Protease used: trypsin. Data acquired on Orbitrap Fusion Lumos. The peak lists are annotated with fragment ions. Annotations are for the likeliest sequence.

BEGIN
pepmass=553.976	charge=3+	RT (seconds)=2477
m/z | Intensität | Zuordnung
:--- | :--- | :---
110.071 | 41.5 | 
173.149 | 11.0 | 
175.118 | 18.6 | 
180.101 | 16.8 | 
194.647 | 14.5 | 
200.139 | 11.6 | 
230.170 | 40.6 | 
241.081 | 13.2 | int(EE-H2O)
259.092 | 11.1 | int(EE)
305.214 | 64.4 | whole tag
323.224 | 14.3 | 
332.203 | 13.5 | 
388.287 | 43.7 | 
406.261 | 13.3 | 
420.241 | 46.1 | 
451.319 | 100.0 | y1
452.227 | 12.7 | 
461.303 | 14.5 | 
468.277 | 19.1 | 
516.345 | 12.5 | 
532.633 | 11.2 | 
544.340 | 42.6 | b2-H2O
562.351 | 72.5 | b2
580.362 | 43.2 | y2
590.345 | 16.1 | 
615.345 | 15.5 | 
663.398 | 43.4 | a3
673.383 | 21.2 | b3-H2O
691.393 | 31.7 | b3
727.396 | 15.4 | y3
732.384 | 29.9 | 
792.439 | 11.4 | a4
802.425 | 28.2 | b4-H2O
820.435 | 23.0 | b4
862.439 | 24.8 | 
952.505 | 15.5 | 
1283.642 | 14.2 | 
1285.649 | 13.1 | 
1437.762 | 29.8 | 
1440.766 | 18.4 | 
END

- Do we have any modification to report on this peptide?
  Yes, modified as follows: a TMTpro tag on K2, oxidation on M6 and a TMTpro tag on K8.

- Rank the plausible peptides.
  EK[TMTpro]EELM[Oxidation]EK[TMTpro]
Est. probability: 0.99
Alternative assignments: n/a

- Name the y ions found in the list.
  y1, y2 and y3.